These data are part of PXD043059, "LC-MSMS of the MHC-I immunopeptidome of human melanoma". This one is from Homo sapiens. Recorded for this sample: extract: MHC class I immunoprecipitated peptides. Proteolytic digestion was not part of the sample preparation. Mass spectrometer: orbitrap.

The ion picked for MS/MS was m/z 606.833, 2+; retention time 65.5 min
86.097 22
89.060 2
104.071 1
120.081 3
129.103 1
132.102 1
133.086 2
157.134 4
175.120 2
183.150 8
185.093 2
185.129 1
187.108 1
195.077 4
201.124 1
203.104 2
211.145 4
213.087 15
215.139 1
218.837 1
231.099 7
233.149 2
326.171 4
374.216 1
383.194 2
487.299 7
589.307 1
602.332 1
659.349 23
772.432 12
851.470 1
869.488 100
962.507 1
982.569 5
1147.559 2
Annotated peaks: y1 +R (175.120), y3 +QA (374.216), y4 +L (487.299), y5 +D (602.332), y6 +G (659.349), y7 +L (772.432), y8 +P (869.488), y9 +I (982.569), b2 +ET (231.099), y8-H2O (851.470), b2-H2O (213.087), b3-H2O (326.171), a2 (203.104), IP-CO internal (183.150), IP internal (211.145), TI internal (215.139), PLGD internal (383.194), L/I immonium (86.097)
Proposed sequence: ETIPLGDLQAR (firm, 99%)
PTMs: none | Calculated mass: 1211.6510 Da | Share of listed intensity explained: 88% | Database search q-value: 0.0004 | Species: Homo sapiens | Precursor neutral mass: 1211.651 Da